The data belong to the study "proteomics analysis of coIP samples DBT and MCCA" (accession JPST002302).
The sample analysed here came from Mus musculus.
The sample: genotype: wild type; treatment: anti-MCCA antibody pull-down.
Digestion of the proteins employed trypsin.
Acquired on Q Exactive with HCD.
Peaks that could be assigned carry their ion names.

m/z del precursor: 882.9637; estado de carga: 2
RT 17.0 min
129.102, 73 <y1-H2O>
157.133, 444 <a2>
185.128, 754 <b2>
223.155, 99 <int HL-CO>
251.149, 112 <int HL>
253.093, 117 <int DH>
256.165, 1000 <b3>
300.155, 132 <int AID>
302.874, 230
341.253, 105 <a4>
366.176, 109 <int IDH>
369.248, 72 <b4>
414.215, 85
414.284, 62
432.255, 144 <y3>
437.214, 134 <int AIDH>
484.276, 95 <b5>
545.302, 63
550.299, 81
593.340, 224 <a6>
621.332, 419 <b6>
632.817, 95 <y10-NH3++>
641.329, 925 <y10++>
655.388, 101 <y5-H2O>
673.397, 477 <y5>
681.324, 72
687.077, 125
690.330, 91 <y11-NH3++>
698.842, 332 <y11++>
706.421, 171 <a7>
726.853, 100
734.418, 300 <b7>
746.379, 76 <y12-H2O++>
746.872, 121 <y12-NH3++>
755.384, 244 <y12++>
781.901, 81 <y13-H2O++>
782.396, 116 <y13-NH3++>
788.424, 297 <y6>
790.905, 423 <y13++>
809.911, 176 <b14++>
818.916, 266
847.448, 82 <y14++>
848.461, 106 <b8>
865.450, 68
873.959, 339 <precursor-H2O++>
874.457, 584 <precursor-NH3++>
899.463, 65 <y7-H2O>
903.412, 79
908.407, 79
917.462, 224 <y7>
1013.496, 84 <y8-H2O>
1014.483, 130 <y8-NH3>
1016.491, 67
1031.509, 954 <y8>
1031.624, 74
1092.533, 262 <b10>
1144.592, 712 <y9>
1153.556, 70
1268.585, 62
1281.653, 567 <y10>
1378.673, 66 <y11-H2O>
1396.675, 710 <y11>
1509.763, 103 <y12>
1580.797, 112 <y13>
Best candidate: ALAIDHLNEDQLREK
P(correct): 99%
Modified residues: none; Elemental formula: C75H125N23O26; Error: -2.1 ppm; Cleavages seen: 12 of 14; Neutral mass: 1763.913 Da